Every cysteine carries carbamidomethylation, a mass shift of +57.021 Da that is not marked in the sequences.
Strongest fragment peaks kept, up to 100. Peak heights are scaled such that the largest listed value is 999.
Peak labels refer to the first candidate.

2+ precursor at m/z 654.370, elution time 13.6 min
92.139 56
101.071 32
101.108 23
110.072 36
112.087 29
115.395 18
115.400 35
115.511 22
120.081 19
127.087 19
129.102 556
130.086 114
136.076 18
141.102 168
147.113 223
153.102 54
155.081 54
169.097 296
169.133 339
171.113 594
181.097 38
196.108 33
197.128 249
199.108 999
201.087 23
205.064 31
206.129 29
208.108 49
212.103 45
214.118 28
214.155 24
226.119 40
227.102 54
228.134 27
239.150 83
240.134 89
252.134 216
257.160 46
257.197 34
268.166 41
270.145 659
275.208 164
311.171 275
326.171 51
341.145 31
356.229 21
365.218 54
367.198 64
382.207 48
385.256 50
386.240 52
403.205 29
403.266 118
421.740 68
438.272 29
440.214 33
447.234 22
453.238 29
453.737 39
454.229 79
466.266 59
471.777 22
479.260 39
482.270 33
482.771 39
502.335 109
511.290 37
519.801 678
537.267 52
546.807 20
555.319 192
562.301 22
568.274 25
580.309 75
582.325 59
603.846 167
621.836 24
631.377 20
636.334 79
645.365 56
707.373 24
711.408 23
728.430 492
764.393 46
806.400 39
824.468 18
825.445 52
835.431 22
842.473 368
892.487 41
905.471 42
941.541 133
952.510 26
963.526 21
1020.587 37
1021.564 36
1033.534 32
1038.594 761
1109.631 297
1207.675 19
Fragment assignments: 199.108 b2, 1038.594 y9, 519.801 y9++, 270.145 b3, 171.113 a2, 129.102 y1-H2O, 728.430 y6, 842.473 y7, 169.133 int PV-CO, 1109.631 y10, 169.097 int PA, 311.171 int PVN, 197.128 int PV, 147.113 y1, 252.134 b3-H2O, 555.319 y10++, 141.102 int PA-CO, 603.846 y11++, 275.208 y2, 941.541 y8, 403.266 y3, 130.086 y1-NH3, 502.335 y4, 636.334 int PVNPEV, 454.229 int PEVQ, 580.309 b6, 421.740 y7++, 367.198 b4, 466.266 b5, 582.325 int PEVQK, 645.365 prec-H2O++, 365.218 int PAPV, 227.102 int PE, 825.445 y7-NH3, 537.267 int PVNPE, 386.240 y3-NH3, 326.171 int PEV, 385.256 y3-H2O, 382.207 int APVN, 257.160 int QK, 212.103 int NP, 905.471 b9, 268.166 int APV, 479.260 int PAPVN, 806.400 b8, 181.097 b2-H2O, 511.290 y9-NH3++, 1020.587 y9-H2O, 1021.564 y9-NH3, 257.197 y2-H2O, 440.214 int VNPE, 101.071 immonium Q, 1033.534 b10, 341.145 int NPE, 438.272 a5, 214.118 int VN, 228.134 int VQ, 101.108 immonium K, 711.408 y6-NH3, 562.301 b6-H2O, 356.229 int VQK, 631.377 y5, 546.807 y10-NH3++, 824.468 y7-H2O
Leading candidate: TPAPVNPEVQKK
Posterior probability: 99%
Other contenders: nothing close
Mods: none | Calculated mass: 1306.7245 Da | Explained intensity: 89% | Bond coverage: 11 of 11 | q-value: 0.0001 | Residues the ladder does not order: none

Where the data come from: Conditions of this sample: organism: SEM1b microbial consortium (Ruminiclostridium thermocellum, Coprothermobacter proteolyticus, Methanothermobacter thermautotrophicus and others); material: cells from culture; medium: spruce cellulose medium; time: 23 h. Protease: trypsin. For these measurements the instrument was Q Exactive and fragmentation was done by HCD.